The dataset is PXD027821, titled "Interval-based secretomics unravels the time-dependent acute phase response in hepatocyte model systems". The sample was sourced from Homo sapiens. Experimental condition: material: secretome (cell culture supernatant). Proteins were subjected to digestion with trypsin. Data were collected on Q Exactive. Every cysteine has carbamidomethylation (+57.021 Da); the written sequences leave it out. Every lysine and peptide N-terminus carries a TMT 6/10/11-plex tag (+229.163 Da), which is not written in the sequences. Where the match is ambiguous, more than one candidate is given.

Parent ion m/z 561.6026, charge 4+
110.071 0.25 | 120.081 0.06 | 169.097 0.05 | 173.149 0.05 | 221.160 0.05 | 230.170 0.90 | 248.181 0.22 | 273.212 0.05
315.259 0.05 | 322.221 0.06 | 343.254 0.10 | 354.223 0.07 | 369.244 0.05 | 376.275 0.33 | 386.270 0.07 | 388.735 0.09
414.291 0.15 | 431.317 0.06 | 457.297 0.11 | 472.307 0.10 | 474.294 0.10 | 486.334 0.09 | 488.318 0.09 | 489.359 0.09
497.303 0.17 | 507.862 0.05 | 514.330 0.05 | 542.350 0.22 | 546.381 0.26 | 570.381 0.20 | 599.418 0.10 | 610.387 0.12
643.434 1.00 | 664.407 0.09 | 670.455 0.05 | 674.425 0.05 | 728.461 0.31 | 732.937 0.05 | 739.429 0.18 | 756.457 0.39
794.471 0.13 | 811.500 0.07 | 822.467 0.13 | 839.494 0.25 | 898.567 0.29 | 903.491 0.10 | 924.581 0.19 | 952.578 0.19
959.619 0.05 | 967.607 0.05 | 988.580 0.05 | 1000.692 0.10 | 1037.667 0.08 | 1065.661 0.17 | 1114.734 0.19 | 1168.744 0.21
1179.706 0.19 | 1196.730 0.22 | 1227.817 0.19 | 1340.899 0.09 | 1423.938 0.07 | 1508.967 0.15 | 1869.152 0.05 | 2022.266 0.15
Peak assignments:
ion	m/z
cleaved tag	230.170
y4++	322.221
y1	376.275
b1	386.270
a2	486.334
y2	489.359
b2-NH3	497.303
b2	514.330
y3	546.381
a3	599.418
b3-NH3	610.387
y4	643.434
a4	728.461
b4-NH3	739.429
b4	756.457
b5-CH4SO	839.494
b5	903.491
b6-CH4SO	952.578
y5	1000.692
b7-CH4SO	1065.661
y6	1114.734
b8-CH4SO	1179.706
y7	1227.817
y8	1340.899
y9-CH4SO	1423.938
Sequence: RQLEM(ox)ILNKPGLK
Chance of being right: 0.99
Also possible: none
Modified residues: oxidation on M5; Monoisotopic mass: 2242.3804 Da; Precursor mass error: +0.4 ppm; Explained intensity: 57%; Bonds covered: 11 of 12; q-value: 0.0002; Measured neutral mass: 2242.381 Da; Order not shown by the fragments: L3-E4